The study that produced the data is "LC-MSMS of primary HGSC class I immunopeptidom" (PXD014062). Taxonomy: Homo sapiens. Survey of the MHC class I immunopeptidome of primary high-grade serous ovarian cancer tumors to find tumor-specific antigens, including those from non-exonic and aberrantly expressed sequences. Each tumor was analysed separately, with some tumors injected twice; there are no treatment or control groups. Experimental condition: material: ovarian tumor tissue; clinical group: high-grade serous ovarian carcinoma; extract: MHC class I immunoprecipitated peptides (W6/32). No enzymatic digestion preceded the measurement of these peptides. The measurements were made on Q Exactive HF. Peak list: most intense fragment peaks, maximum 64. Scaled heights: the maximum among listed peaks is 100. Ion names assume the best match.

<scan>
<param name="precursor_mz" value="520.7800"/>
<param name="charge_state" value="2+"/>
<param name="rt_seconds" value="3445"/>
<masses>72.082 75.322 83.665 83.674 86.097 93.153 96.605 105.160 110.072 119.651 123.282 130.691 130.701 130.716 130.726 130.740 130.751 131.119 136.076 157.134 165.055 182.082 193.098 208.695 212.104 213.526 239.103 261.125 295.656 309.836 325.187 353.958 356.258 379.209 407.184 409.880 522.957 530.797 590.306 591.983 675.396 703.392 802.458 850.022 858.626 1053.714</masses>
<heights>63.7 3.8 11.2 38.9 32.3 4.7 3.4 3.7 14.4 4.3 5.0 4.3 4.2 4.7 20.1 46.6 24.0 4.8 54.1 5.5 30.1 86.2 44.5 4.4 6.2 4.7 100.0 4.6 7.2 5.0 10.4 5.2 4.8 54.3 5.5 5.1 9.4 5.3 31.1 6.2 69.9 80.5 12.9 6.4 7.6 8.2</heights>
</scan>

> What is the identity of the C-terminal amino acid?
That is tyrosine (Y).

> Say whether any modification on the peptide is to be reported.
Negative.

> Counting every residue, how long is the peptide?
9 residues.

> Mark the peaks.
y1 +Y 182.08 | y2 +G 239.10 | b3 +LQH 379.21 | b5 +PN 590.31 | b5++ 295.66 | b6 +I 703.39 | b7 +V 802.46 | a6 675.40 | internal PN 212.10 | internal PNI 325.19 | imm(V) 72.08 | imm(L/I) 86.10 | imm(H) 110.07 | imm(Y) 136.08

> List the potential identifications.
LQHPNIVGY - 99%

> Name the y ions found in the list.
y1 and y2.